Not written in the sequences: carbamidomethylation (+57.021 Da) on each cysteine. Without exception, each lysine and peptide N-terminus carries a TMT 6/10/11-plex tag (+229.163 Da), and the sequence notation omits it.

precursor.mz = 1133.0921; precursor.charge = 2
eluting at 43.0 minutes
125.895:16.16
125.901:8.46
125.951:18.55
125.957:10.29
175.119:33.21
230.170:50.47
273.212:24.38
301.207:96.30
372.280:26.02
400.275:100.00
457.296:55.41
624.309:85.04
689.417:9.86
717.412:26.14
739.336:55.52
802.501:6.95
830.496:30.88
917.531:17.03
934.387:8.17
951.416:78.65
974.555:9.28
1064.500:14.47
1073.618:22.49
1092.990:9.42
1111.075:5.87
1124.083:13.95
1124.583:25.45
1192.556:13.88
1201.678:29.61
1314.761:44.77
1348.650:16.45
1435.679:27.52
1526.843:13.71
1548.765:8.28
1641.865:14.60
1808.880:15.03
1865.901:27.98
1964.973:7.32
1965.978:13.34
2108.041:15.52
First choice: AVGPYLSGVQIPDDNTAYR
Chance of being right: 0.99
Formula: C98[13C]4H158N25[15N]O32
Monoisotopic mass: 2264.1640 Da
Bond coverage: 13 of 18
Neutral mass: 2264.170 Da
Fragment annotation: y1 175.12; whole tag 230.17; a1 273.21; b1 301.21; a2 372.28; b2 400.28; b3 457.30; y5 624.31; a5 689.42; b5 717.41; y6 739.34; a6 802.50; b6 830.50; b7 917.53; y8-NH3 934.39; y8 951.42; b8 974.56; y9 1064.50; b9 1073.62; p-H2O^2 1124.08; p-NH3^2 1124.58; y10 1192.56; b10 1201.68; b11 1314.76; y12 1348.65; y13 1435.68; b13 1526.84; y14 1548.77; b14 1641.87; y16 1808.88; y17 1865.90; y18 1964.97; y18 isotope 1965.98

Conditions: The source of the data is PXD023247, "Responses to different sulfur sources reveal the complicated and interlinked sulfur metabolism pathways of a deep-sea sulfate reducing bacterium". Organism: Oceanidesulfovibrio marinus. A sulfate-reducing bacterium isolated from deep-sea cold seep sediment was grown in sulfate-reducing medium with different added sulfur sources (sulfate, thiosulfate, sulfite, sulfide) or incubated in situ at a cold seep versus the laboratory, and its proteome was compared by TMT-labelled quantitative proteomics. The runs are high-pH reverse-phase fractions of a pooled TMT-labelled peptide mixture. Experimental condition: run type: fraction series; strain: CS1; material: cells. The digestion used trypsin. Instrument: Q Exactive Plus; fragmentation: HCD.